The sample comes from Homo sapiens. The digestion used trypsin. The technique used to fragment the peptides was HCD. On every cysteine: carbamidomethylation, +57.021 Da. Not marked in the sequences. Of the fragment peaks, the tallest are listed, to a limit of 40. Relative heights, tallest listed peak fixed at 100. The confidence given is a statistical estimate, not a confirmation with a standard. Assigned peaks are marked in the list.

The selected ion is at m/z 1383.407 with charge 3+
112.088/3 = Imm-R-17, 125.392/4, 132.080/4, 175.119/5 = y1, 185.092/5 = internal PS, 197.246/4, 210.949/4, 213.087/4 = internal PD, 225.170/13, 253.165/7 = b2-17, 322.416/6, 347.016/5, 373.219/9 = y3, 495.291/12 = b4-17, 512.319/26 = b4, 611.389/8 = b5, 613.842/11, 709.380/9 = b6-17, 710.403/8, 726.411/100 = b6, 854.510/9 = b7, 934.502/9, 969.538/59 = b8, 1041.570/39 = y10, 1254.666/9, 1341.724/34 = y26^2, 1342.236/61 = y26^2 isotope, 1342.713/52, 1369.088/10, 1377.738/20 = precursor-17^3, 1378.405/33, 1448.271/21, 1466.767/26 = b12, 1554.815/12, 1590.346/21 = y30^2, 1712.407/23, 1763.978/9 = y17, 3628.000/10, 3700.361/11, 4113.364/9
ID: RLIEVDKDWVPDAAGTSLYVRPVLIGNEPSLGVSQPTR [0.90]
Molecular formula: C185H299N51O57; Theoretical neutral mass: 4147.2066 Da; Bonds covered: 10 of 37; Protein: Branched-chain-amino-acid aminotransferase, mitochondrial (BCAT2, O15382); Residues: 150-187; Species: Homo sapiens; Measured neutral mass: 4147.199 Da; Stretches of unproven order: R1-E4, W9-D12, A13-R21, P22-E28, P29-Q35, P36-T37